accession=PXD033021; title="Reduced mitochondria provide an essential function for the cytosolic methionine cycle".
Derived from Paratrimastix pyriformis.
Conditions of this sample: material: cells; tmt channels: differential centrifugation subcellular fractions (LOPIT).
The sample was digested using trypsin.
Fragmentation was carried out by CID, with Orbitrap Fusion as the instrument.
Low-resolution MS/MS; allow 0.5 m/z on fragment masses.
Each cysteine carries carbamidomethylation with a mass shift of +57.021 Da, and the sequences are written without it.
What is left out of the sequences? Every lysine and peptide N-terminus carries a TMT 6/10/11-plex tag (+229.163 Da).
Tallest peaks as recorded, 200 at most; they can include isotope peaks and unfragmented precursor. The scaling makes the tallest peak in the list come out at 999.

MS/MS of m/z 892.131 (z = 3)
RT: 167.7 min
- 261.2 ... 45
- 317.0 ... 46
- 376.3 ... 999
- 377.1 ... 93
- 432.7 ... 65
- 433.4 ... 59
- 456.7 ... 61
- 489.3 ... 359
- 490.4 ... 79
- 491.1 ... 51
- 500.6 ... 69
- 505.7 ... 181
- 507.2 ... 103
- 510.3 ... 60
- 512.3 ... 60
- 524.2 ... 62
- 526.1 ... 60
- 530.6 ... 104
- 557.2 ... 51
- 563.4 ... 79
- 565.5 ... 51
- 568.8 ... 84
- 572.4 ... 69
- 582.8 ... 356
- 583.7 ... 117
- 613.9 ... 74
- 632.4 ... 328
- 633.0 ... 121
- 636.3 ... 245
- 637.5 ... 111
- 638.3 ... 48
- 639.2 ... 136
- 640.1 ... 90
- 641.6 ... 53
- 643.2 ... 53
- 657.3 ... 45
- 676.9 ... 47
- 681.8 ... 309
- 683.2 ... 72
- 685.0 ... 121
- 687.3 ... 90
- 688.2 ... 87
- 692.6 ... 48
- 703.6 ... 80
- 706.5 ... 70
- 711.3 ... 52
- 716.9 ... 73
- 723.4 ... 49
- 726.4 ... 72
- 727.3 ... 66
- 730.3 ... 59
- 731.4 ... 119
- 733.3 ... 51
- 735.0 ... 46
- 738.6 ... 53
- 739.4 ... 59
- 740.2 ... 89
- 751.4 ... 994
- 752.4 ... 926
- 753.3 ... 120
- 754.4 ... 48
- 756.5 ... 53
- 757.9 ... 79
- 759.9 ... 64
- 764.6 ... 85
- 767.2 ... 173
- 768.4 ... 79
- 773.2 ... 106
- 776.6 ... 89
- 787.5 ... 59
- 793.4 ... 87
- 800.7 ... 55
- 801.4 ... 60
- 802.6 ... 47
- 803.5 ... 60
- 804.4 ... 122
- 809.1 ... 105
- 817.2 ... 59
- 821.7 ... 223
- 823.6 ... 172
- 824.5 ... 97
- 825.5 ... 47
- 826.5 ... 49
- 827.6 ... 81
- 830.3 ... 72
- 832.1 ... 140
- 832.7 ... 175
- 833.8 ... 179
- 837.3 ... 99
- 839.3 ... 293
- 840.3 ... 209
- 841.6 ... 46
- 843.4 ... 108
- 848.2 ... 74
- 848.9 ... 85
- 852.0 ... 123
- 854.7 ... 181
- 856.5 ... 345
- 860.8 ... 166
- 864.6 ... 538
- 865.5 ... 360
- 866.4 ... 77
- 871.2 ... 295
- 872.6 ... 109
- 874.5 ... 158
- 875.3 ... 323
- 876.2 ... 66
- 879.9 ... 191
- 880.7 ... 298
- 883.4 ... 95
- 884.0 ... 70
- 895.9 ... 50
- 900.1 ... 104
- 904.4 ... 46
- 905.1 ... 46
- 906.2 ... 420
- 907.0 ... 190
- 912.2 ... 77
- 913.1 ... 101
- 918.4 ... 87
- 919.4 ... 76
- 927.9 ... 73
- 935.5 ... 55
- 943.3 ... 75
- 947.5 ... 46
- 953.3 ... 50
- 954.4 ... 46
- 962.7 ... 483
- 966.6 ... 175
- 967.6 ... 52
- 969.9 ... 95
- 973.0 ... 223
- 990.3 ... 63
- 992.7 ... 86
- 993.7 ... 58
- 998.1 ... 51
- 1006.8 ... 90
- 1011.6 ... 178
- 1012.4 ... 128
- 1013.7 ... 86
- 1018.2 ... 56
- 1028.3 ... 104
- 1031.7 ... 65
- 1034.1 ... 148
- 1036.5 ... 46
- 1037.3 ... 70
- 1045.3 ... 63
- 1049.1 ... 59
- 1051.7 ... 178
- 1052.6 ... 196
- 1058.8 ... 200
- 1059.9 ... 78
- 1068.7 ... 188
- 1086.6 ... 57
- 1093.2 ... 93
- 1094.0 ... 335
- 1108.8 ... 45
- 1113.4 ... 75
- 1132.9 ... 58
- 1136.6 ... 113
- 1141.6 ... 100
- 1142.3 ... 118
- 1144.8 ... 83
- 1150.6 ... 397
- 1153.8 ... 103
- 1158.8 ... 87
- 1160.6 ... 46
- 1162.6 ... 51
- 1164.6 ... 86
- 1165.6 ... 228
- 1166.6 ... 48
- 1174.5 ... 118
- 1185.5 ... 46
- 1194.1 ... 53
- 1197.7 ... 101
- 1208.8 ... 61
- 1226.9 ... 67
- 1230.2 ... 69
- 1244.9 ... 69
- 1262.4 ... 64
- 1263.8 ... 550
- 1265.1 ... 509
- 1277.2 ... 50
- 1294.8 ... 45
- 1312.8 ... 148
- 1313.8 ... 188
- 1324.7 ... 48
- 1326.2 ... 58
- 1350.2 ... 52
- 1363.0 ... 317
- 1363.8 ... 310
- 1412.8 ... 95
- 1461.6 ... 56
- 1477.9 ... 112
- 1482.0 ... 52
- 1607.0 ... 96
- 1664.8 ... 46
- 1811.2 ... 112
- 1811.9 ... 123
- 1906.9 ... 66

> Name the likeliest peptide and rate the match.
MYDISPDLVVDEGFIDM[+15.9949]LK
Estimated probability: 0.99

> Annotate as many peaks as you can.
376.3,y1
489.3,y2
636.3,y3
751.4,y4
864.6,y5
1011.6,y6
1068.7,y7
1197.7,y8
1312.8,y9
706.5,y10(2+)
524.2,b2
639.2,b3
839.3,b5
1164.6,b8
582.8,b8(2+)
1263.8,b9
632.4,b9(2+)
1363.0,b10
681.8,b10(2+)
1477.9,b11
832.7,b13(2+)
906.2,b14(2+)
1094.0,b17(2+)
823.6,b13-H2O(2+)
1136.6,a8
918.4,b6-H2O or y14(2+)
1051.7,b7 or y7-NH3
1607.0,b12 or y12-NH3
377.1,y1 isotope
490.4,y2 isotope
637.5,y3 isotope
865.5,y5 isotope
1363.8,b10 isotope

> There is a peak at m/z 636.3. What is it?
m/z 636.3 is assigned as y3, that is, the last 3 residues (MLK), charge 1+.

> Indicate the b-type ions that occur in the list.
b2, b3, b5, b8, b9, b10, b11, b13, b14 and b17.

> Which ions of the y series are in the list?
y1, y2, y3, y4, y5, y6, y7, y8, y9 and y10.